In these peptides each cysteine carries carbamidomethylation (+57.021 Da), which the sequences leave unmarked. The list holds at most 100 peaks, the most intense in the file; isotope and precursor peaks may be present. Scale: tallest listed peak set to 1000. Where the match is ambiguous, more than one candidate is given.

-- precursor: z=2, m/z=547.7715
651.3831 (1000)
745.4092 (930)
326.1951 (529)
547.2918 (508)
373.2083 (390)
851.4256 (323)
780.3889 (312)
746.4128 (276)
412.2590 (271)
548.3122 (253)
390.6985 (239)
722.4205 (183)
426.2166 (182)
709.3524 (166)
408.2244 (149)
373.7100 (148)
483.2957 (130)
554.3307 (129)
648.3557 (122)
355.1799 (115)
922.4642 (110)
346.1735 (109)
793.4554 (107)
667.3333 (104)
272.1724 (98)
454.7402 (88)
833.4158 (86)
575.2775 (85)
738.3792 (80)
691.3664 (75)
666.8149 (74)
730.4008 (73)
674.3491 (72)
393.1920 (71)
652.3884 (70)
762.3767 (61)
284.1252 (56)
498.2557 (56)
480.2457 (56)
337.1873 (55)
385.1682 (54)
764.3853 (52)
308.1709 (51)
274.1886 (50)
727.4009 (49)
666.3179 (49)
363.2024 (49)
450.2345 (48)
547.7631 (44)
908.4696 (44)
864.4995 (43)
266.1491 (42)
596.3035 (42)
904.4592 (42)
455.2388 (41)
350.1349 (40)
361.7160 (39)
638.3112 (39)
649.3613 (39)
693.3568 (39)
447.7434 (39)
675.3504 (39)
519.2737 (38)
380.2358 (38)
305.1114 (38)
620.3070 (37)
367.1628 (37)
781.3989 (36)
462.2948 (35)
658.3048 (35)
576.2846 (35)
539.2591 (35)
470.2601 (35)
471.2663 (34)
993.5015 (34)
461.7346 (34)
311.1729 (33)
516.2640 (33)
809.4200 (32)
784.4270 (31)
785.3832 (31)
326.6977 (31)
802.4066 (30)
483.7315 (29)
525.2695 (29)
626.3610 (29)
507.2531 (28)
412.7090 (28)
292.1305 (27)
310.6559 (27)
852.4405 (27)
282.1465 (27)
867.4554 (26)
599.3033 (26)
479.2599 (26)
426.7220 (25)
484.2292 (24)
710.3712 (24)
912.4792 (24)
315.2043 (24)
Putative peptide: DAYPGETITK [good, 90%]
Formula: C48H75N11O18
Precursor error: -0.6 ppm
Share of listed intensity explained: 22%
Observed mass: 1093.528 Da
Order not shown by the fragments: D1-A2, G5-E6, T7-K10
Fragment assignments: b(3) at 350.1349, y(7)++ at 373.2083, y(7)++ 13C at 373.7100, y(8)++ at 454.7402, y(8)++ 13C at 455.2388, y(4) at 462.2948, prec-NH3++ at 539.2591, y(6) at 648.3557, y(6) 13C at 649.3613, y(7)-H2O at 727.4009, y(7) at 745.4092, y(7) 13C at 746.4128, y(8) at 908.4696

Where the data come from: The sample analysed here came from Myxococcus xanthus DK 1622. Sample details: strain: DK1622 background; material: cells. The protease used was trypsin. Which instrument and fragmentation? Orbitrap Exploris 480 and HCD.